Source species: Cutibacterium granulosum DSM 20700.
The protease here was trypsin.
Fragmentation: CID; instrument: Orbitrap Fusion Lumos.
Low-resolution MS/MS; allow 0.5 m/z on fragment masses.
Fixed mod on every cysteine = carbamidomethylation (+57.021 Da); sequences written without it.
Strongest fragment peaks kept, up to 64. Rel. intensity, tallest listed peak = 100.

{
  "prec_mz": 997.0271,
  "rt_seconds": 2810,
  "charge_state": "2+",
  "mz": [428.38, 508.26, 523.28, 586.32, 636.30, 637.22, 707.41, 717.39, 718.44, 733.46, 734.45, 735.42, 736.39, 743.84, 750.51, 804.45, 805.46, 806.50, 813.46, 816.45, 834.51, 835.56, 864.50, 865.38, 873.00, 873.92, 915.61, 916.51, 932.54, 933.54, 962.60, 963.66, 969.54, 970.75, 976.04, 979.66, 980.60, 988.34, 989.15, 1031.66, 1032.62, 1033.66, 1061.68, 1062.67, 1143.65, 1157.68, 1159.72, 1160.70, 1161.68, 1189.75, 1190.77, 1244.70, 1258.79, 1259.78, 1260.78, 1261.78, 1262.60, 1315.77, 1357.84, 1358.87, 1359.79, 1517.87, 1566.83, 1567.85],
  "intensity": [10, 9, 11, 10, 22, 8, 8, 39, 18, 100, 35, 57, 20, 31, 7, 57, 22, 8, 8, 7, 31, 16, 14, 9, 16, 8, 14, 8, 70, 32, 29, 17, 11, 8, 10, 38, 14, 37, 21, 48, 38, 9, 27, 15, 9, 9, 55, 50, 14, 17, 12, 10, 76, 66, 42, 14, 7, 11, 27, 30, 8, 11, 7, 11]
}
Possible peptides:
  FTSGDKVVQVQAPISGFGR - 0.99
PTMs: none
Calculated mass: 1992.0429 Da
Precursor error: -1.6 ppm
Backbone bonds with an ion: 9 of 18
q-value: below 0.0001
Protein: Putative LytR family regulatory protein (H641_07707, U1F8C9)
Position in protein: 308-326
Measured neutral mass: 1992.040 Da
Fragment assignments:
m/z 733.46: y7
m/z 1258.79: y12
m/z 932.54: y9
m/z 1259.78: y12 M+1
m/z 804.45: y8
m/z 735.42: b7
m/z 1159.72: y11
m/z 1160.70: y11 M+1
m/z 1031.66: y10
m/z 717.39: b7-H2O
m/z 1032.62: y10 M+1
m/z 988.34: parent-H2O^2
m/z 734.45: y7 M+1
m/z 933.54: y9 M+1
m/z 743.84: y14^2
m/z 834.51: b8
m/z 962.60: b9
m/z 1061.68: b10
m/z 1357.84: y13
m/z 636.30: b6 or y6
m/z 805.46: y8 M+1
m/z 736.39: b7 M+1
m/z 963.66: b9 M+1
m/z 1189.75: b11
m/z 835.56: b8 M+1
m/z 1062.67: b10 M+1
m/z 1190.77: b11 M+1
m/z 523.28: y5
m/z 508.26: b5
m/z 707.41: a7
m/z 816.45: b8-H2O